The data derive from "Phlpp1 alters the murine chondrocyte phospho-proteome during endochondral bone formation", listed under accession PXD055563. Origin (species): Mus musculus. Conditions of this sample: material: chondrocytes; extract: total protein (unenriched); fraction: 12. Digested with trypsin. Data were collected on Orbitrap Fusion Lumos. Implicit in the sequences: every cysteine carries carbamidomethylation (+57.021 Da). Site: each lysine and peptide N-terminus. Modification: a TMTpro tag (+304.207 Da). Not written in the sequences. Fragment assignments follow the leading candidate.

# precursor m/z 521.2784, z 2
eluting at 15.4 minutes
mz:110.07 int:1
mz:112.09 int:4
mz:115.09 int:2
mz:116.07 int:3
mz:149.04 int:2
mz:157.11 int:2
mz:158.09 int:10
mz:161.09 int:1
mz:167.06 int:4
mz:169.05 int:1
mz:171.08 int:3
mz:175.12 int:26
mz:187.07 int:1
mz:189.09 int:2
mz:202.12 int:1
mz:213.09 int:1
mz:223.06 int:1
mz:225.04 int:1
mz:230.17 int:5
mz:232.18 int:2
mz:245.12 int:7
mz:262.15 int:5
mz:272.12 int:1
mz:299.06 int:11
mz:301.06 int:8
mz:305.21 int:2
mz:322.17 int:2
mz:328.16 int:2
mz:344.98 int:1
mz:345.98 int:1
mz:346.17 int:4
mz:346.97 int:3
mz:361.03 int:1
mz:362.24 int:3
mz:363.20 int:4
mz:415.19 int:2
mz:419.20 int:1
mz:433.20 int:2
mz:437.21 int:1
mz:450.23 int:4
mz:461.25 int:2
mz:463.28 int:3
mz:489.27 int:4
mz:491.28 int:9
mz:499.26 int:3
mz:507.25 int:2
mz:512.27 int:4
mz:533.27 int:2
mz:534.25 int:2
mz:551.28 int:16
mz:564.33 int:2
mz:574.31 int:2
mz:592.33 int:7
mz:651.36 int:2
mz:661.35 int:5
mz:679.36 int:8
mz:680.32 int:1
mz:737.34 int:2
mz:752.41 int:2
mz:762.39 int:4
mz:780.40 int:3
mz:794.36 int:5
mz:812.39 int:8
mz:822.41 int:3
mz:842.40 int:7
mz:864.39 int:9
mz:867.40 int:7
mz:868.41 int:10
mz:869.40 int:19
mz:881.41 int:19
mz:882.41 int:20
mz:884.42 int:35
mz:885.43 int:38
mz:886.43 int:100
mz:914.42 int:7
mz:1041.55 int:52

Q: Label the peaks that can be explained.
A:
112.09 imm. R-NH3
157.11 y1-H2O
158.09 y1-NH3
175.12 y1
245.12 y2-NH3
262.15 y2
305.21 whole tag
346.17 y3-NH3
362.24 b1
363.20 y3
433.20 y4-NH3
450.23 y4
463.28 a2
491.28 b2
512.27 parent-H2O++
533.27 y5-H2O
534.25 y5-NH3
551.28 y5
564.33 a3
574.31 b3-H2O
592.33 b3
651.36 a4
661.35 b4-H2O
679.36 b4
680.32 y6
752.41 a5
762.39 b5-H2O
780.40 b5
1041.55 parent

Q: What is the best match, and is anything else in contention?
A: GETSTSR (99%)

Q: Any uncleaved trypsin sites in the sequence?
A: No site was missed.

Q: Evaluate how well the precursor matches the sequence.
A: Computed m/z 521.2784, giving 0.0 ppm error.